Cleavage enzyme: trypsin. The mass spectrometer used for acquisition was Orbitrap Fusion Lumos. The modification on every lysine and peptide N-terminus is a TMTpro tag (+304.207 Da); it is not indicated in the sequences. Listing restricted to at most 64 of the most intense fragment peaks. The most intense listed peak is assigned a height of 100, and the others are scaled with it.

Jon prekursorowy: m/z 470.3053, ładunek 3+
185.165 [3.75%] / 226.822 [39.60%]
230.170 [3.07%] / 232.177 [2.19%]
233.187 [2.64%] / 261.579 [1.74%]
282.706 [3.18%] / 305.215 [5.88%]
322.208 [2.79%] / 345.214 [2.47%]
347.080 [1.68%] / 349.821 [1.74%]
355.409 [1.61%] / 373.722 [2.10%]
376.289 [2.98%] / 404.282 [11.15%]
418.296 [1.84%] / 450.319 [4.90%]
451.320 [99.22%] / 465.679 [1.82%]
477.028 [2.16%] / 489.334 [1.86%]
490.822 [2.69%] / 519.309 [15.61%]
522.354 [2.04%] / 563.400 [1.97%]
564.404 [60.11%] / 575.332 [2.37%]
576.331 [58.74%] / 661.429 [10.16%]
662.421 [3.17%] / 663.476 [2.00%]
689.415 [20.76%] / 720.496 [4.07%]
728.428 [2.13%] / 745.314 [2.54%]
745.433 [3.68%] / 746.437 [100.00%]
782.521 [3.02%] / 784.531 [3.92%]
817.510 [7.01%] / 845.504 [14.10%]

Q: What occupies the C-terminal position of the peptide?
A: Lysine, K.

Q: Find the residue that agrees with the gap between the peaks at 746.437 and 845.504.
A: The difference is 99.067, which corresponds to valine (V), residue mass 99.068.

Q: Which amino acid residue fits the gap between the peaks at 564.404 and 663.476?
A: With a residue mass of 99.068, valine (V) matches the gap of 99.072.

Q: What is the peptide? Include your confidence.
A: VDGLGVLK
Certainty: confident, 99%
Close rivals: none in contention

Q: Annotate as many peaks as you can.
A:
y2^2+	282.706
whole tag	305.215
a1	376.289
b1	404.282
y1	451.320
b2	519.309
y2	564.404
b3	576.331
y3	663.476
b4	689.415
y4	720.496
b5-H2O	728.428
b5	746.437
a6	817.510
b6	845.504

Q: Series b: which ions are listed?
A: b1, b2, b3, b4, b5 and b6.

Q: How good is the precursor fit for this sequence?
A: m/z (calc) = 470.3055; error = -0.4 ppm.